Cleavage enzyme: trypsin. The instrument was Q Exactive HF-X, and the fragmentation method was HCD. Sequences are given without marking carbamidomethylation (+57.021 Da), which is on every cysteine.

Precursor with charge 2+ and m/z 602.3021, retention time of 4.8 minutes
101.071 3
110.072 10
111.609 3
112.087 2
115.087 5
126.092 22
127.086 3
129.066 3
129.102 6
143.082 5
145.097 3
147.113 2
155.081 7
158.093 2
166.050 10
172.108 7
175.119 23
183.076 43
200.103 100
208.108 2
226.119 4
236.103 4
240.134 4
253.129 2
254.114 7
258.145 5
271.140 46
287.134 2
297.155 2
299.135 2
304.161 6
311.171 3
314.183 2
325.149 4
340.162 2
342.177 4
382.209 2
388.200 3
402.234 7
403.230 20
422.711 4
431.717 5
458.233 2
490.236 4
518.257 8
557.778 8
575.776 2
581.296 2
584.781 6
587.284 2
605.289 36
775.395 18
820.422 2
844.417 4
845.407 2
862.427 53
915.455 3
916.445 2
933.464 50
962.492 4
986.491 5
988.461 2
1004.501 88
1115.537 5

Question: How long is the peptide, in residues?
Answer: Peptide length = 11 residues.

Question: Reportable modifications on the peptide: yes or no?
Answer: Yes, the peptide is modified: acetylation on K6.

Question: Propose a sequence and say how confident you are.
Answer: AQAASK(ac)SDVER
Estimated confidence: 99%
Competing matches: none close

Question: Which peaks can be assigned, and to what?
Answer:
y1 175.119
y2 304.161
y3 403.230
y4 518.257
y5 605.289
y6 775.395
y6^2+ 388.200
y7 862.427
y7^2+ 431.717
y8 933.464
y9 1004.501
b2 200.103
b3 271.140
b4 342.177
y1-17 158.093
y2-17 287.134
y5-18 587.284
y7-18 844.417
y7-17 845.407
y7-18^2+ 422.711
y8-18 915.455
y8-17 916.445
y8-18^2+ 458.233
y9-18 986.491
y10-17 1115.537
y10-18^2+ 557.778
b2-17 183.076
b3-18 253.129
b3-17 254.114
b4-17 325.149
a2 172.108
a4 314.183
internal-AA-28 115.087
internal-AA 143.082
internal-SK(ac)-18 240.134
internal-SK(ac) 258.145
imm(Q) 101.071
imm(R-17) 112.087
imm(K(ac)-17) 126.092